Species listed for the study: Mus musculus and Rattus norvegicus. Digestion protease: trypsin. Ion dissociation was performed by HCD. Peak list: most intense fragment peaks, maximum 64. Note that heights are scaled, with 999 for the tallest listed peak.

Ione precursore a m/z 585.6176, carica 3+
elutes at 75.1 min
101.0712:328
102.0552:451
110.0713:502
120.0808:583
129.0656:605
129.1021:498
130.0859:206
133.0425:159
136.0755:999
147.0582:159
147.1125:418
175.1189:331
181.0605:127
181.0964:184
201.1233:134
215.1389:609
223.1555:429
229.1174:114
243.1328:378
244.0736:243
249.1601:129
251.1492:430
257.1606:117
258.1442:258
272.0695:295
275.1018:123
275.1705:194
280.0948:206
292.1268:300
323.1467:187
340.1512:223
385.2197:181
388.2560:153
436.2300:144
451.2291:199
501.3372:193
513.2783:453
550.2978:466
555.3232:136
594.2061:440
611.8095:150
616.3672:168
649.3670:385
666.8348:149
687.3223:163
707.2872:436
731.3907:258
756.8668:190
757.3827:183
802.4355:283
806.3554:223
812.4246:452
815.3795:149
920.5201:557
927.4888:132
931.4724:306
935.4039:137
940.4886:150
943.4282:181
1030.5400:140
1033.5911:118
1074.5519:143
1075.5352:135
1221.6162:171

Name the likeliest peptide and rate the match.
EC(+57.02)GQHLVEADDLLQK
Certainty: 99%

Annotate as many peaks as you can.
110.0713 Imm-H | 129.1021 y1-H2O+ | 102.0552 a1+ | 594.2061 b5-H2O+ | 707.2872 b6-H2O+ | 147.1125 y1+ | 101.0712 Imm-Q | 931.4724 y8+ | 272.0695 b2-H2O+ | 802.4355 y7+ | 258.1442 y2-NH3+ | 731.3907 y6+ | 806.3554 b7-H2O+ | 130.0859 y1-NH3+ | 275.1705 y2+ | 501.3372 y4+ | 323.1467 int. GQH | 616.3672 y5+ | 133.0425 Imm-C(cam) | 388.2560 y3+ | 436.2300 int. GQHL | 1030.5400 y9+ | 935.4039 b8-H2O+ | 257.1606 y2-H2O+
Likely co-fragmented peptide: IEYQFFEDKHSAIK (3+), giving 243.1328 b2+ | 555.3232 y5+ | 927.4888 y8+ | 1074.5519 y9+ | 1221.6162 y10+